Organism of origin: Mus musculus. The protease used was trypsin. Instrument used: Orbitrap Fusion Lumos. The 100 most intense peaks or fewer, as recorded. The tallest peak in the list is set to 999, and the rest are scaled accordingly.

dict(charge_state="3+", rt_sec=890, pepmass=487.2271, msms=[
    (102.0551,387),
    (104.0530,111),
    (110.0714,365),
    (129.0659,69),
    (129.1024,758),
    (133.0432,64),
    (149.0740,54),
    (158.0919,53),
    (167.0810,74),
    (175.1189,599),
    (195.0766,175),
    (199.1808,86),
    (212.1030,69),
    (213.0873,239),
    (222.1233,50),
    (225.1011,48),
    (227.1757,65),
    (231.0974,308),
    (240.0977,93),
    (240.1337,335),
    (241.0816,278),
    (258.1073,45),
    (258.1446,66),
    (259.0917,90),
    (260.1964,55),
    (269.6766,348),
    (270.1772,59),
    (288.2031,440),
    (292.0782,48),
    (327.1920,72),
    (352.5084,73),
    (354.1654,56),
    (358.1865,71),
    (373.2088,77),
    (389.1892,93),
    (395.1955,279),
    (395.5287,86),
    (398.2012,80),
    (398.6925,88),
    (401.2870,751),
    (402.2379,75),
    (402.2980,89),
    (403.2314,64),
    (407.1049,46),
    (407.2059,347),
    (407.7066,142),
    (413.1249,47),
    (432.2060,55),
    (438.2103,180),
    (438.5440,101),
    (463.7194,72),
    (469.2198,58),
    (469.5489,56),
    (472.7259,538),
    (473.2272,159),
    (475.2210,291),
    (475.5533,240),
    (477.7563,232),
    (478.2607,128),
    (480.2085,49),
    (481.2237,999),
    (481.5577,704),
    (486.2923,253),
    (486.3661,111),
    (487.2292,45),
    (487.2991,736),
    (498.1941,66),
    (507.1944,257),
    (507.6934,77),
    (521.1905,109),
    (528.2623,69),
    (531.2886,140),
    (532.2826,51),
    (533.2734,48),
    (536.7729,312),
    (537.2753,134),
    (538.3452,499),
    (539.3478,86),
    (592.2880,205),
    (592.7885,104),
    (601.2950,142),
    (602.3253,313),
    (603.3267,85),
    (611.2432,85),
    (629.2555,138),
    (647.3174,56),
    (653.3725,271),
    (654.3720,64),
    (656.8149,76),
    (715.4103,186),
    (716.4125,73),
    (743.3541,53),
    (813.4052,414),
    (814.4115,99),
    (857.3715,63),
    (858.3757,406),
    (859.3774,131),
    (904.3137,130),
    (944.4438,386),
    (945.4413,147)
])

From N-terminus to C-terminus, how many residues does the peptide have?
It has 11 residues.

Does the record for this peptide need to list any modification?
Yep: carbamidomethylation on C6.

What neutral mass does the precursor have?
It is 1458.659 Da, since (m/z − 1.00728) × 3 gives that value.

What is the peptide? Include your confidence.
EEEKMC(+57.02)DHLIR, firm, 99%

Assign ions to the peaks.
- parent-H2O^3, 481.2237
- y3, 401.2870
- parent-H2O^3 isotope, 481.5577
- y1, 175.1189
- y7^2, 472.7259
- y4, 538.3452
- y2, 288.2031
- y6, 813.4052
- a1, 102.0551
- y7, 944.4438
- imm. H, 110.0714
- y4^2, 269.6766
- y6^2, 407.2059
- int. EK-H2O, 240.1337
- y8^2, 536.7729
- a2, 231.0974
- b2-H2O, 241.0816
- y5, 653.3725
- y9-H2O^2, 592.2880
- y7^2 isotope, 473.2272
- y7 isotope, 945.4413
- y9^2, 601.2950
- y6^2 isotope, 407.7066
- b5-H2O, 629.2555
- y8^2 isotope, 537.2753
- b7-H2O, 904.3137
- imm. M, 104.0530
- b8-H2O^2, 521.1905
- y9-H2O^2 isotope, 592.7885
- y6 isotope, 814.4115
- b2, 259.0917
- y6-NH3^2, 398.6925
- int. LI-CO, 199.1808
- y4 isotope, 539.3478
- y6-H2O^2, 398.2012
- y10-H2O^2, 656.8149
- y7-H2O^2, 463.7194
- y5^2, 327.1920
- y8^3, 358.1865
- y8-NH3^2, 528.2623
- int. EK, 258.1446
- int. LI, 227.1757
- y5 isotope, 654.3720
- imm. C(cam), 133.0432
- y4^2 isotope, 270.1772
- y1-NH3, 158.0919
- int. MC(+57.02), 292.0782
- int. C(+57.02)DH, 413.1249
- int. MC(+57.02)D, 407.1049
- parent^3, 487.2292